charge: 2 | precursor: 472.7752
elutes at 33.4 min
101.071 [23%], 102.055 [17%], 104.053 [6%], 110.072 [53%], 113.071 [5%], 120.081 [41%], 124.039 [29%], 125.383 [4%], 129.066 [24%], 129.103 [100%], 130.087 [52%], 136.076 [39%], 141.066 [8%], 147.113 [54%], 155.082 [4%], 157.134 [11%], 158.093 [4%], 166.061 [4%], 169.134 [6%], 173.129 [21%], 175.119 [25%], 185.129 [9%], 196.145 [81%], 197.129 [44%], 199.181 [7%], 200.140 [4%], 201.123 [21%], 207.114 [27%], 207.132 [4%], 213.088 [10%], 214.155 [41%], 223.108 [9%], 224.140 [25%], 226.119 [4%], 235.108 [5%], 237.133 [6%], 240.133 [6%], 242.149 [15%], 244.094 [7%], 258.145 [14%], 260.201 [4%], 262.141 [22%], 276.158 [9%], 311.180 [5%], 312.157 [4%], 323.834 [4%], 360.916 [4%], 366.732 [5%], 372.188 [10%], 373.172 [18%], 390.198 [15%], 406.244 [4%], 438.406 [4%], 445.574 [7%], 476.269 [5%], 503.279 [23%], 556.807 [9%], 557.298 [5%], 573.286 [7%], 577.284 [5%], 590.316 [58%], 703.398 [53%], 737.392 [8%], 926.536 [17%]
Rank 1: QILSLQDK
Confidence: 99%
Other candidates: none found
Modified residues: none | Formula: C41H73N11O14 | Mass error: +2.1 ppm | Explained intensity: 44% | Cleavages seen: 6 of 7 | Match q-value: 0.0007 | Protein: ABC-type multidrug/protein/lipid transportsystem, ATPase component (mdlB12, S6A8W2) | Precursor neutral mass: 943.536 Da | Residues the ladder does not order: Q1-I2
Peak annotations:
101.071 [23%] "a1", 102.055 [17%] "none", 104.053 [6%] "none", 110.072 [53%] "none", 113.071 [5%] "none", 120.081 [41%] "none", 124.039 [29%] "none", 125.383 [4%] "none", 129.066 [24%] "none", 129.103 [100%] "y1-H2O", 130.087 [52%] "y1-NH3", 136.076 [39%] "none", 141.066 [8%] "none", 147.113 [54%] "y1", 155.082 [4%] "none", 157.134 [11%] "none", 158.093 [4%] "none", 166.061 [4%] "none", 169.134 [6%] "none", 173.129 [21%] "none", 175.119 [25%] "none", 185.129 [9%] "none", 196.145 [81%] "none", 197.129 [44%] "none", 199.181 [7%] "none", 200.140 [4%] "none", 201.123 [21%] "none", 207.114 [27%] "none", 207.132 [4%] "none", 213.088 [10%] "none", 214.155 [41%] "a2", 223.108 [9%] "none", 224.140 [25%] "b2-H2O", 226.119 [4%] "none", 235.108 [5%] "none", 237.133 [6%] "none", 240.133 [6%] "none", 242.149 [15%] "b2", 244.094 [7%] "none", 258.145 [14%] "none", 260.201 [4%] "none", 262.141 [22%] "y2", 276.158 [9%] "none", 311.180 [5%] "none", 312.157 [4%] "none", 323.834 [4%] "none", 360.916 [4%] "none", 366.732 [5%] "none", 372.188 [10%] "y3-H2O", 373.172 [18%] "y3-NH3", 390.198 [15%] "y3", 406.244 [4%] "none", 438.406 [4%] "none", 445.574 [7%] "none", 476.269 [5%] "none", 503.279 [23%] "y4", 556.807 [9%] "none", 557.298 [5%] "none", 573.286 [7%] "y5-NH3", 577.284 [5%] "none", 590.316 [58%] "y5", 703.398 [53%] "y6", 737.392 [8%] "none", 926.536 [17%] "none"

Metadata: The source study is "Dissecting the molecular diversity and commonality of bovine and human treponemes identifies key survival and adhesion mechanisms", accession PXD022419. The sample: organism: Treponema pedis; material: cell pellet. Protein cleavage by trypsin. The data come from Q Exactive.